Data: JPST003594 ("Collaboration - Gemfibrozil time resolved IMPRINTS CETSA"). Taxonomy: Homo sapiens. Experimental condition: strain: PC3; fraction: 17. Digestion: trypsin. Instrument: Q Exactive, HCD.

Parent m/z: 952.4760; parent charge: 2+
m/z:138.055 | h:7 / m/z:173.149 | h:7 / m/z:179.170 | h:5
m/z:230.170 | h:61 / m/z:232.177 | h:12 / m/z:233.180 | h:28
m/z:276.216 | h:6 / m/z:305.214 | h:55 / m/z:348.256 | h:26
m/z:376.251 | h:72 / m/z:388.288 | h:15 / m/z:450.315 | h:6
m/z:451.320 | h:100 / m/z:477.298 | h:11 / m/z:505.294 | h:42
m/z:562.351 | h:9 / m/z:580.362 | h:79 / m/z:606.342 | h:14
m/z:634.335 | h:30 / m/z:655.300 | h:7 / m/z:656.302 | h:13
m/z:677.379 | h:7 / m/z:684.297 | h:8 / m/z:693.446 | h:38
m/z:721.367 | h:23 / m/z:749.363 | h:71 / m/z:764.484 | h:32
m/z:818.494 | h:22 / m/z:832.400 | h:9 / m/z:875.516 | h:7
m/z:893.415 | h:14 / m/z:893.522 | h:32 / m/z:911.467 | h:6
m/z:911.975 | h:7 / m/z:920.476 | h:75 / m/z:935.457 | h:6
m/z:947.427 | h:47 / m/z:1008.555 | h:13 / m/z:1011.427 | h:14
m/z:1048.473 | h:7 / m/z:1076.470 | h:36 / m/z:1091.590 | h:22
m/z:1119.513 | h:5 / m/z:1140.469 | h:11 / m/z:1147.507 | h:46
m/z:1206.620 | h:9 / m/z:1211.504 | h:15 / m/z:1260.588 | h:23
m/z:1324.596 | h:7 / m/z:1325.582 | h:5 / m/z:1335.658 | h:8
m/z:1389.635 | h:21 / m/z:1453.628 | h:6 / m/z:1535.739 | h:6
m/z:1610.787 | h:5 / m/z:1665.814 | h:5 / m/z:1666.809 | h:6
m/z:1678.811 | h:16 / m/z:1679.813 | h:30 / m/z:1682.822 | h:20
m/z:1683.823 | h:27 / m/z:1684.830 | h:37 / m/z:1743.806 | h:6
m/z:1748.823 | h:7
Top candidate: (+304.21)-AEEDM(+15.99)DEAIEK(+304.21)
Chance of being right: 0.99
Modifications: a TMTpro tag on the N-terminus, oxidation on M5 and a TMTpro tag on K11; Calculated monoisotopic mass: 1902.9378 Da; Backbone bonds with an ion: 10 of 10; Protein: Microtubule-associated protein 1B (MAP1B, P46821); Protein positions: 1000-1010; Organism: Homo sapiens; Measured neutral mass: 1902.937 Da; Residues whose order the peaks leave open: none
Annotated peaks:
451.320,y1
580.362,y2
693.446,y3
764.484,y4
893.522,y5
1008.555,y6
376.251,b1
505.294,b2
634.335,b3
749.363,b4
1011.427,b6
1140.469,b7
1211.504,b8
1324.596,b9
1453.628,b10
562.351,y2-H2O
875.516,y5-H2O
1091.590,y7-CH4SO
1206.620,y8-CH4SO
1335.658,y9-CH4SO
832.400,b5-CH4SO
947.427,b6-CH4SO
1076.470,b7-CH4SO
1147.507,b8-CH4SO
1260.588,b9-CH4SO
1389.635,b10-CH4SO
348.256,a1
477.298,a2
606.342,a3
721.367,a4
920.476,precursor-CH4SO++
305.214,intact tag